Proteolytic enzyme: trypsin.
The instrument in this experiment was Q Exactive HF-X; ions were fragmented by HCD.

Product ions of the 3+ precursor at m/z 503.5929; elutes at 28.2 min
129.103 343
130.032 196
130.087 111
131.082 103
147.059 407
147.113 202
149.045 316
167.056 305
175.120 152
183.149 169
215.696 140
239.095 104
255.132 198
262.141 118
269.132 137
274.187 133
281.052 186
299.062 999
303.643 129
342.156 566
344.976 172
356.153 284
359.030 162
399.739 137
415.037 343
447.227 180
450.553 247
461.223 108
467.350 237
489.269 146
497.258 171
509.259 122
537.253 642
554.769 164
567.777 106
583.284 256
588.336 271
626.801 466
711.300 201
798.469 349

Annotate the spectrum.
147.113 (y1 +K) | 262.141 (y2 +D) | 489.269 (y4 +NL) | 588.336 (y5 +V) | 798.469 (y7 +PI) | 399.739 (y7(2+)) | 711.300 (b5) | 356.153 (b5(2+)) | 461.223 (b7(2+) +PI) | 567.777 (b9(2+) +VN) | 129.103 (y1-18) | 130.087 (y1-17)

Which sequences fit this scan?
1. NR(+14.02)EHC(+57.02)PIVNLDK | very strong, 99%

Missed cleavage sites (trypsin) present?
Zero.

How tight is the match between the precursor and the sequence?
The computed m/z is 503.5928; the error is therefore +0.2 ppm.

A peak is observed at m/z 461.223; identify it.
The ion b7(2+) gives the peak at m/z 461.223; it corresponds to the first 7 residues (NREHCPI), charge 2+.